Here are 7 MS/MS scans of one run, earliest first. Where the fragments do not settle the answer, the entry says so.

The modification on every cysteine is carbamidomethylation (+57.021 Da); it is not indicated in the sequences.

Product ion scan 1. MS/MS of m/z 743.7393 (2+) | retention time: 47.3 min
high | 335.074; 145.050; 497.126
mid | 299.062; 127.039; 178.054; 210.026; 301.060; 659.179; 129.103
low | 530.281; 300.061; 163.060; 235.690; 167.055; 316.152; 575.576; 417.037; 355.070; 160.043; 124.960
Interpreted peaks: none
Peptide: unidentified

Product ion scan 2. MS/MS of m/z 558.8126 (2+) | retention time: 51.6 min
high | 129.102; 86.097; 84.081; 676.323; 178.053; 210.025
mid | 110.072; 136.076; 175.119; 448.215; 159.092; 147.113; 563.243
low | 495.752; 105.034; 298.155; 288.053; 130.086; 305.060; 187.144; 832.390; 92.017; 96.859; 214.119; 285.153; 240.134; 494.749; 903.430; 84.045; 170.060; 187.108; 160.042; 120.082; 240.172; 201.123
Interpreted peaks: none
Peptide: no peptide assigned

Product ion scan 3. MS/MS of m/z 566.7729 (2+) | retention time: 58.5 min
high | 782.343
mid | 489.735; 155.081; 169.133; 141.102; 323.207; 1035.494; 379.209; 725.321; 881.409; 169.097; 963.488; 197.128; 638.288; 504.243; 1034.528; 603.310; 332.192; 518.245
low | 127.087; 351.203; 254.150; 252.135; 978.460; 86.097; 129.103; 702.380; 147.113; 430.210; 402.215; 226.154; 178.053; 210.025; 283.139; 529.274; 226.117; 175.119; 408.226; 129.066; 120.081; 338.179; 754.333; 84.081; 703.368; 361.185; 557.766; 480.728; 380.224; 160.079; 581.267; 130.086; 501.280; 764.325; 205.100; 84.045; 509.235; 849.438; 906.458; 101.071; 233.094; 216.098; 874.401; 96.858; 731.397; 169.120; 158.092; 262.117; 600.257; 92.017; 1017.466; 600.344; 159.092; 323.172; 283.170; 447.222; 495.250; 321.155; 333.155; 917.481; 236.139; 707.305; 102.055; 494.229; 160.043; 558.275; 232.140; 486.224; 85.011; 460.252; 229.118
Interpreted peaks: y1 at 175.12, y2 at 232.14, y3 at 379.21, y5 at 581.27, y6 at 638.29, y7 at 725.32, y8 at 782.34, y9 at 881.41, y10 at 978.46, y10++ at 489.74, y11 at 1035.49, y11++ at 518.25, b2 at 155.08, b3 at 252.14, b4 at 351.20, b5 at 408.23, b6 at 495.25, b9 at 754.33, y1-NH3 at 158.09, y7-H2O at 707.31, y8-H2O at 764.33, y10-H2O++ at 480.73, y11-H2O at 1017.47, y11-H2O++ at 509.24, a2 at 127.09, a4 at 323.21, precursor-H2O++ at 557.77, PV-CO internal at 169.13, PV internal at 197.13, GPV internal at 254.15, Imm-F at 120.08
Peptide: PGPVGSGSDFGR - 0.90
Formula: C48H73N15O17; Calculated mass: 1131.5309 Da; Matched intensity: 62%
Likely co-fragmented peptide: PAGGFVVGDGQK (2+), giving y1 at 147.11, b2 at 169.10, b3 at 226.12, b4 at 283.14, y3 at 332.19, b5 at 430.21, y4 at 447.22, y5 at 504.24, b6 at 529.27, y6 at 603.31, y7 at 702.38, y10 at 963.49, y11 at 1034.53

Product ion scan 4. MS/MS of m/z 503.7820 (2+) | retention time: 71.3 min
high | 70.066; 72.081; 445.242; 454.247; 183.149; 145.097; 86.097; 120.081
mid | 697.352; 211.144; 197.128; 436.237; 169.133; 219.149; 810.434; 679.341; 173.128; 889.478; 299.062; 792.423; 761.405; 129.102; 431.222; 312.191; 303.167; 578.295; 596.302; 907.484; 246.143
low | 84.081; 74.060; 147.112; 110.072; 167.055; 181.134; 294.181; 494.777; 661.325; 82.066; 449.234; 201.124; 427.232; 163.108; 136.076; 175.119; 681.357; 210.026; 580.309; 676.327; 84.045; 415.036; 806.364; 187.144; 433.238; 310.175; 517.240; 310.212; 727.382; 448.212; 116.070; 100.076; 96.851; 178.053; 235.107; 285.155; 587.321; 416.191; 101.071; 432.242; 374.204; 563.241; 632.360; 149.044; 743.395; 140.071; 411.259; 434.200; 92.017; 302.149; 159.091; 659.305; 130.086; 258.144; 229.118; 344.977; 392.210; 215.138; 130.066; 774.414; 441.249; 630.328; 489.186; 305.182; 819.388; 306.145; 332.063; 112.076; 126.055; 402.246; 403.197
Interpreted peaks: y1 at 175.12, y6 at 810.43, y7 at 907.48, y7++ at 454.25, b2 at 197.13, b3 at 294.18, b4 at 441.25, a2 at 169.13, precursor-H2O++ at 494.78, Imm-P at 70.07, Imm-V at 72.08, Imm-L/I at 86.10, Imm-F at 120.08
Peptide: VPPFMIFR - 0.40; else other - 0.60

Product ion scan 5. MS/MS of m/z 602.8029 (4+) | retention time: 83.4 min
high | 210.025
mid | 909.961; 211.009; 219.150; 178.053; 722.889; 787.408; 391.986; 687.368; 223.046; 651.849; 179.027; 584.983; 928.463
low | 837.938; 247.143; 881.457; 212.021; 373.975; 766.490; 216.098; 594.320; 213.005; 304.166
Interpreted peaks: y11++ at 651.85, y12++ at 687.37, y13++ at 722.89, y14++ at 787.41, y15++ at 837.94, y16++ at 881.46, y17++ at 909.96, b2 at 247.14, b3 at 304.17, a2 at 219.15, SQ internal at 216.10
Peptide: VFGASQGSTEAATLEASKNPMRR - 0.90
Formula: C100H166N32O35S; Calculated mass: 2407.1914 Da; Matched intensity: 42%

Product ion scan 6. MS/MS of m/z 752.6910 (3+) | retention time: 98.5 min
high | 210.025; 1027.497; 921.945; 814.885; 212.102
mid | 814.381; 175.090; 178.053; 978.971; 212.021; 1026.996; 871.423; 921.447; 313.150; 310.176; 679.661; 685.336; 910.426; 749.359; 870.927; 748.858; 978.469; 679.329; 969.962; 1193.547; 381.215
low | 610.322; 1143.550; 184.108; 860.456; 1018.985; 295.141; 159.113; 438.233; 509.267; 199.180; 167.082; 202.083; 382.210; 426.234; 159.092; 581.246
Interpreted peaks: none
Peptide: unassigned
Part of the spectrum fits: AMPNTLMFRPADGNETAGAYK (3+), giving y2 at 310.18, y3 at 381.22, y4 at 438.23, y6 at 610.32, y9 at 910.43, y12 at 1193.55

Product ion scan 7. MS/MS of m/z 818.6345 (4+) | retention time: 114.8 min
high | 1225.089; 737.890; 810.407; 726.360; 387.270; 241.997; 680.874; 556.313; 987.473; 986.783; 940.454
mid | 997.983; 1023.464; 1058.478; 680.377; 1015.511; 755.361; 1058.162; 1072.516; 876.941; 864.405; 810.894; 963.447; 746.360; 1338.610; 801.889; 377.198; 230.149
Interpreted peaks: y3 at 387.27, y10++ at 556.31, y12++ at 680.38, y13++ at 737.89, y16++ at 940.45, y17++ at 997.98, y19+++ at 746.36, y21++ at 1225.09, y28+++ at 1058.16
Peptide: VSQADNAHPDELDEEFDTFPTSRPADIVR - 0.90
Formula: C140H211N39O52; Calculated mass: 3270.5065 Da; Matched intensity: 41%

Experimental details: This one is from Arabidopsis thaliana. Sample details: strain: Col-0; material: flower buds. Proteins were proteolysed with trypsin. The mass spectrometer used for acquisition was Q Exactive.